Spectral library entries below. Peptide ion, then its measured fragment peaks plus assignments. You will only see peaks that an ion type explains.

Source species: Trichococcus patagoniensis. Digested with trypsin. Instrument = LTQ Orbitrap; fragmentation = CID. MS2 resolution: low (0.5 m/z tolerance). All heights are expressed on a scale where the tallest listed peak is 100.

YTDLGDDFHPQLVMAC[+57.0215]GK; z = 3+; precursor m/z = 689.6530
237.01: 3 (a2)
264.85: 6 (b2)
361.88: 3 (b3-H2O)
379.96: 8 (b3)
380.95: 1 (b3 iso1)
465.07: 6 (a4)
492.92: 9 (b4)
502.36: 3 (y9^2+)
550.18: 2 (b5)
570.78: 3 (y10^2+)
644.20: 12 (y11^2+)
759.32: 9 (y13^2+)
780.12: 6 (b7)
788.00: 100 (y14^2+)
844.19: 17 (y15^2+)
901.75: 80 (y16^2+)
952.56: 17 (y17^2+)
1003.28: 4 (y9)
1004.10: 2 (y9 iso1)
Probability correct: 0.99